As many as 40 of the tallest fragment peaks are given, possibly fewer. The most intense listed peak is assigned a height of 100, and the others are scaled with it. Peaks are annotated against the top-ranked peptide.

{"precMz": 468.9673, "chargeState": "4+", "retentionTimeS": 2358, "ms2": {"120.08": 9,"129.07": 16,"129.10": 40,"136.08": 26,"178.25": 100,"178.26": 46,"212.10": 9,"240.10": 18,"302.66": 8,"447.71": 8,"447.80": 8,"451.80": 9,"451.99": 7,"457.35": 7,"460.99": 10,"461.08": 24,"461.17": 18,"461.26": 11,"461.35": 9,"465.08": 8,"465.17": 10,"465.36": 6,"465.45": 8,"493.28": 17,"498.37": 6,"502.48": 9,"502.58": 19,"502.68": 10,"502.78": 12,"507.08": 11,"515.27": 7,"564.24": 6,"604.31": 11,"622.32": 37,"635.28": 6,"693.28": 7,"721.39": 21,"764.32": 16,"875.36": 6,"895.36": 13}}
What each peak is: {"493.28": "y4", "622.32": "y5", "721.39": "y6", "129.10": "y1-18", "604.31": "y5-18", "302.66": "y5-18^2", "240.10": "b2-18", "875.36": "b7-17", "564.24": "ERYD internal", "136.08": "Y immonium"}
Possible identities:
1) EQAERYDEMVESMKK (toss-up, 60%)
2) something unlisted (toss-up, 40%)
Measured neutral mass: 1871.840 Da

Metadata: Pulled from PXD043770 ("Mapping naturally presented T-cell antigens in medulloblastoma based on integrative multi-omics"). Species of origin: Homo sapiens. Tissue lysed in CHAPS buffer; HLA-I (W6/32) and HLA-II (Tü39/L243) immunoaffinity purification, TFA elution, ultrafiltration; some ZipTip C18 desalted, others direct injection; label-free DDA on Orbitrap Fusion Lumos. Sample details: material: brain tumor tissue; clinical group: medulloblastoma; extract: HLA class II immunoprecipitation (Tü39 and L243). Was there a digestion step? No, the peptides were measured without protease treatment. For these measurements the instrument was Orbitrap Fusion Lumos and fragmentation was done by HCD.